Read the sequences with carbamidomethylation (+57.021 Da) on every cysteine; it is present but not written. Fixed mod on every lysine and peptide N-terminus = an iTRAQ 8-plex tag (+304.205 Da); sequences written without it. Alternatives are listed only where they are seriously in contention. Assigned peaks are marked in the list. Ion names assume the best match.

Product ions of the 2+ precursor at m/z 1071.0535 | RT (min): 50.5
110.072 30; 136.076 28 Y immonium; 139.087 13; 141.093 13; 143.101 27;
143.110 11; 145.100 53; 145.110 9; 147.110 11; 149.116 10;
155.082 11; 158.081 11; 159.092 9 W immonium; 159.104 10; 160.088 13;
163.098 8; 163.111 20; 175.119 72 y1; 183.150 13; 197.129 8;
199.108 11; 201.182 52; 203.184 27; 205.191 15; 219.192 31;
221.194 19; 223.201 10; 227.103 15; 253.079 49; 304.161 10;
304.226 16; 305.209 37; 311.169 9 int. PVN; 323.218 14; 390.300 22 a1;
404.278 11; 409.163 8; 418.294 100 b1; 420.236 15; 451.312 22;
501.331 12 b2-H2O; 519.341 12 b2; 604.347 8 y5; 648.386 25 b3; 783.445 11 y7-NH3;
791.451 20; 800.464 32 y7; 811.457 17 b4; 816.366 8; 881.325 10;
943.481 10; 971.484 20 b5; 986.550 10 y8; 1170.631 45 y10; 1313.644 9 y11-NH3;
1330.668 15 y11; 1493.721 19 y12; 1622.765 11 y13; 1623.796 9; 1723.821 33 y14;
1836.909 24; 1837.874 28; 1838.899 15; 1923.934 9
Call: ITEYCPSWPVNTLTR
Confidence: 0.99
Other candidates: none
PTMs: only the fixed ones; Molecular formula: C89[13C]7H149N24[15N]O28S; Monoisotopic mass: 2140.0930 Da; Precursor mass error: -0.2 ppm; Explained intensity: 40%; Cleavages seen: 9 of 14; Source protein: NADH dehydrogenase [ubiquinone] 1 alpha subcomplex subunit 9, mitochondrial (C7M84_011273, A0A3R7NYM0); Residues: 320-334; Precursor neutral mass: 2140.092 Da; Residues whose order the peaks leave open: P6-S7, P9-V10, N11-T14

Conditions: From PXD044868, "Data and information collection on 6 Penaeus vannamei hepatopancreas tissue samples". Organism(s): Penaeus vannamei. Sample details: material: hepatopancreas; treatment: white spot syndrome virus infection; time: 12 h post infection. Digestion of the proteins employed trypsin. Instrument: Q Exactive HF.